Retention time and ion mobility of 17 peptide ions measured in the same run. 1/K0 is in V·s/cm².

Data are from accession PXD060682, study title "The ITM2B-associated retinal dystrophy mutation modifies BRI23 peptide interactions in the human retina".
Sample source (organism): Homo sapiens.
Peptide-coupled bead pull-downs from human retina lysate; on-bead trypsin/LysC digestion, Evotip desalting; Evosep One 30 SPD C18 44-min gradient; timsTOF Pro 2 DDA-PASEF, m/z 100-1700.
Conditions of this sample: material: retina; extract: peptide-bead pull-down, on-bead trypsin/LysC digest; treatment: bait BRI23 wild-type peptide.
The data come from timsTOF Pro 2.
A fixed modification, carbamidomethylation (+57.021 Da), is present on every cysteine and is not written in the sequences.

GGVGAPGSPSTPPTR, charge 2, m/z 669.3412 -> 1/K0 0.936, RT 10.9 min
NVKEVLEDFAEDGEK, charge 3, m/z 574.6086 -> 1/K0 0.864, RT 32.7 min
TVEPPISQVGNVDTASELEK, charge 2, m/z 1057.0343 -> 1/K0 1.224, RT 29.3 min
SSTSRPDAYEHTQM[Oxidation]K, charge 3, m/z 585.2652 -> 1/K0 0.839, RT 6.0 min
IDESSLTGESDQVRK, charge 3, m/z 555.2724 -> 1/K0 0.824, RT 14.3 min
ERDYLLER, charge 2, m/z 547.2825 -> 1/K0 0.877, RT 15.4 min
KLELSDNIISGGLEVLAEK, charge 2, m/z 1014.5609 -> 1/K0 1.233, RT 41.4 min
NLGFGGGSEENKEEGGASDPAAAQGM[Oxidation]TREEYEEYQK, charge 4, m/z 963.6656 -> 1/K0 1.169, RT 22.7 min
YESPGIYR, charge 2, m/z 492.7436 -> 1/K0 0.833, RT 14.1 min
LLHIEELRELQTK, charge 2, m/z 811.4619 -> 1/K0 1.109, RT 28.5 min
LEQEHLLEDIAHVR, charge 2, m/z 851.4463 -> 1/K0 1.165, RT 31.2 min
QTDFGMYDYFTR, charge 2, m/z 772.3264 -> 1/K0 1.043, RT 35.3 min
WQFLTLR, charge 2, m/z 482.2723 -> 1/K0 0.836, RT 36.9 min
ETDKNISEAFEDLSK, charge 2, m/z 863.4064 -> 1/K0 1.079, RT 29.8 min
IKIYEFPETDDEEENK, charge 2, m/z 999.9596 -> 1/K0 1.169, RT 25.3 min
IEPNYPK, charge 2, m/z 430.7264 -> 1/K0 0.821, RT 10.6 min
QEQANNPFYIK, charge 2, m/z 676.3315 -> 1/K0 0.974, RT 23.7 min